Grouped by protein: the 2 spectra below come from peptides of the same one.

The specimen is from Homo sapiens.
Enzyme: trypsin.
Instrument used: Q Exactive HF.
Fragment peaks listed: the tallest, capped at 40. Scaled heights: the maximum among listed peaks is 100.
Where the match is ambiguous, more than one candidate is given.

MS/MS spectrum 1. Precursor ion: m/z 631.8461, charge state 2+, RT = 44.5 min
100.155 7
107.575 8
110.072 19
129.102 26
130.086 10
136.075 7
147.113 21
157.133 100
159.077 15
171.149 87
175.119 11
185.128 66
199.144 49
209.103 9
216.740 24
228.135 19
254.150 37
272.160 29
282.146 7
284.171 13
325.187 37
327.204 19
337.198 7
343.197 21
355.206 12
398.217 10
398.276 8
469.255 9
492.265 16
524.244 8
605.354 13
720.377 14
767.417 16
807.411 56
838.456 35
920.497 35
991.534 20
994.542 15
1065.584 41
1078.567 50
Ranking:
- ALSALSDLHAHK	99%
What each peak is:
110.072  imm. H
129.102  y1-H2O
130.086  y1-NH3
147.113  y1
157.133  a2
159.077  internal SA
185.128  b2
209.103  internal HA
254.150  b3-H2O
272.160  b3
284.171  y2
325.187  b4-H2O
337.198  y3-H2O
343.197  b4
355.206  y3
492.265  y4
605.354  y5
720.377  y6
807.411  y7
920.497  y8
991.534  y9
1078.567  y10

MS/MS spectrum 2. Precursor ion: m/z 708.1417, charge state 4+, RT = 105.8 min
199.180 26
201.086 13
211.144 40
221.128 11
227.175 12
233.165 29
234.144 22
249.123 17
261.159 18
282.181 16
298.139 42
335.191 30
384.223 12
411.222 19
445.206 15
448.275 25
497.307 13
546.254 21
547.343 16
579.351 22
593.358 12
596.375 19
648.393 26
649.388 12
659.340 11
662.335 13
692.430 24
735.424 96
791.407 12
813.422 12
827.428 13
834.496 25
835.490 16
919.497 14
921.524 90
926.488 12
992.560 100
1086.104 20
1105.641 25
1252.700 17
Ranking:
- LPAEFTPAVHASLDKFLASVSTVLTSK	99%
What each peak is:
201.086  internal AE
211.144  b2
221.128  internal FT-CO
233.165  internal FL-CO
234.144  y2
249.123  internal FT
261.159  internal FL
282.181  b3
298.139  internal PAE
335.191  y3
411.222  b4
445.206  internal PAEF
448.275  y4
546.254  internal PAEFT
547.343  y5
648.393  y6
659.340  b6
735.424  y7
827.428  b8
834.496  y8
919.497  b17++
921.524  y9
926.488  b9
992.560  y10
1086.104  y21++
1105.641  y11
1252.700  y12

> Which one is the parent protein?
Hemoglobin subunit alpha (HBA1, P69905).

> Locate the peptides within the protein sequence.
ALSALSDLHAHK (80-91), LPAEFTPAVHASLDKFLASVSTVLTSK (114-140).

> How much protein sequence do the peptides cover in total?
The sequence coverage is 39 of 142 residues, equal to 27%.